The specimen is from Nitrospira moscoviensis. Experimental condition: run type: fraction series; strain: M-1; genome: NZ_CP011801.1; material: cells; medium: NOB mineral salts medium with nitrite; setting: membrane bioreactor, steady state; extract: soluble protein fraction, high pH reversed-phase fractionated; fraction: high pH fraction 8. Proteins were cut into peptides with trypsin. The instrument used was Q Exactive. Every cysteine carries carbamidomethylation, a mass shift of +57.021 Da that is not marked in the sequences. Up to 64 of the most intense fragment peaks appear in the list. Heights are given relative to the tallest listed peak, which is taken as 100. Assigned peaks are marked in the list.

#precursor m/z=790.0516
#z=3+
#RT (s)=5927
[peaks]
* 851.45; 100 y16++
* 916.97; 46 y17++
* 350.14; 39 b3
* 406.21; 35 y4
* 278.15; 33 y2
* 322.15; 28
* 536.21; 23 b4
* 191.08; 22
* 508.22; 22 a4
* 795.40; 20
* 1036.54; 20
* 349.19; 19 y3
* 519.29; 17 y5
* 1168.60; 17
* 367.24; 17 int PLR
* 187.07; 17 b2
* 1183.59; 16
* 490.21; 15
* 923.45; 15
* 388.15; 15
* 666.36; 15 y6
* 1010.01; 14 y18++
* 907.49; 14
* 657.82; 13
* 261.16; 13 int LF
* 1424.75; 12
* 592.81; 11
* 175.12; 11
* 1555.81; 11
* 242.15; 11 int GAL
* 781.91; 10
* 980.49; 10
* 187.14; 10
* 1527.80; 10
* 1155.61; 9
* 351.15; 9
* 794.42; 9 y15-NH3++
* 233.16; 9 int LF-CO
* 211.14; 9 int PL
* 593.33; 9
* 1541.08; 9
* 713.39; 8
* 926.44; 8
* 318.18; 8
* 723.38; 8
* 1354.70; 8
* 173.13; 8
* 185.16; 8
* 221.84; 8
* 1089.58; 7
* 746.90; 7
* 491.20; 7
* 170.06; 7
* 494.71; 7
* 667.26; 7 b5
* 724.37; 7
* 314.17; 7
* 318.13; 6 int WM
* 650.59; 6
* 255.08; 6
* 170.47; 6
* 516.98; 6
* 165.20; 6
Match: ADYWMPLRPESDGALFLGAMK (prob. 0.90)
PTMs: none
Molecular formula: C108H162N26O30S2
Calculated mass: 2367.1392 Da
Cleavages seen: 9 of 20
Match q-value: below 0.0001
Protein match: Putative Nitrite oxidoreductase, alpha subunit (NITMOv2_4538, A0A0K2GJY5)
Organism: Nitrospira moscoviensis
Order not shown by the fragments: A1-D2, P6-L15, M20-K21